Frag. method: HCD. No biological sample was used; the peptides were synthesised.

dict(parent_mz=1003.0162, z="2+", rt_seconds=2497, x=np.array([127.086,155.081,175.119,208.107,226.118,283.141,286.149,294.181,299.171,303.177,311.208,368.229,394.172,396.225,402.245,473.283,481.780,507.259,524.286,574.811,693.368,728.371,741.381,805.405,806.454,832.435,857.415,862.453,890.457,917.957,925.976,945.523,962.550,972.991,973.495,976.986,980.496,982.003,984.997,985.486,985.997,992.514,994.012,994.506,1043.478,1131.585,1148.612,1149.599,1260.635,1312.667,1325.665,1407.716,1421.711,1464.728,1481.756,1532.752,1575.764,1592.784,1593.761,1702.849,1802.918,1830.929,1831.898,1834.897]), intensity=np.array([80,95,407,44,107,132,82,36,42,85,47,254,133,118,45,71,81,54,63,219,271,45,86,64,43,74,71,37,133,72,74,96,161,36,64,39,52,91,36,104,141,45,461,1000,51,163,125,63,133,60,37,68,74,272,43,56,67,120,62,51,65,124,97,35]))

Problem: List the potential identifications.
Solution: GPAGLQGFEGELRGYAVQR, 99%

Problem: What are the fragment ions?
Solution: 127.086 [a2], 155.081 [b2], 175.119 [y1], 208.107 [b3-H2O], 226.118 [b3], 283.141 [b4], 286.149 [y2-NH3], 299.171 [int GLQ], 303.177 [y2], 368.229 [a5], 396.225 [b5], 402.245 [y3], 473.283 [y4], 507.259 [b6-NH3], 524.286 [b6], 574.811 [y10^2+], 693.368 [y6], 728.371 [b8], 741.381 [y13^2+], 805.405 [y14^2+], 832.435 [y7-NH3], 857.415 [b9], 890.457 [y16^2+], 925.976 [y17^2+], 945.523 [y8-NH3], 962.550 [y8], 994.012 [prec-H2O^2+], 994.506 [prec-NH3^2+], 1043.478 [b11], 1131.585 [y10-NH3], 1148.612 [y10], 1260.635 [y11-NH3], 1312.667 [b13], 1407.716 [y12-NH3], 1464.728 [y13-NH3], 1481.756 [y13], 1532.752 [b15], 1592.784 [y14-NH3], 1702.849 [b17], 1802.918 [a18], 1830.929 [b18]

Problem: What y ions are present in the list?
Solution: y1, y2, y3, y4, y6, y8, y10, y13, y14, y16 and y17.